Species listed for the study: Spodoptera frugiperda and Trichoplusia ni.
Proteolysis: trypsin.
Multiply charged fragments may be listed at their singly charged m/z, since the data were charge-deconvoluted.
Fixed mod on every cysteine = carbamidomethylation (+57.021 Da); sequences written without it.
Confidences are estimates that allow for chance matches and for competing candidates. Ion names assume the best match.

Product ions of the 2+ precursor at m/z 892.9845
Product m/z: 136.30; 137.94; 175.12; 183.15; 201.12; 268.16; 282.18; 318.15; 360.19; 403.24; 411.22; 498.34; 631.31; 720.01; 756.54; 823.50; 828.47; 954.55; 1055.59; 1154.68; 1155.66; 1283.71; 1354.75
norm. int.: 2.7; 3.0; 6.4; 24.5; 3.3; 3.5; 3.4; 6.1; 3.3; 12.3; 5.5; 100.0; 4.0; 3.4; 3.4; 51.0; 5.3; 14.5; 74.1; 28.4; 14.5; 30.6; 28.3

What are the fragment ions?
175.12 (y1), 498.34 (y4), 823.50 (y7), 954.55 (y8), 1055.59 (y9), 1154.68 (y10), 1283.71 (y11), 1354.75 (y12), 318.15 (b3), 631.31 (b6), 201.12 (VT internal), 268.16 (GPI internal), 282.18 (PIA internal)

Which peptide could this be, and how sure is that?
YGPIAEVTMPIDPILR, very strong

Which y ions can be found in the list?
y1, y4, y7, y8, y9, y10, y11 and y12.

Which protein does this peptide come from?
Probable RNA-binding protein 19 (LOC113499013, A0A7E5W3E5, Trichoplusia ni), residues 388 to 403.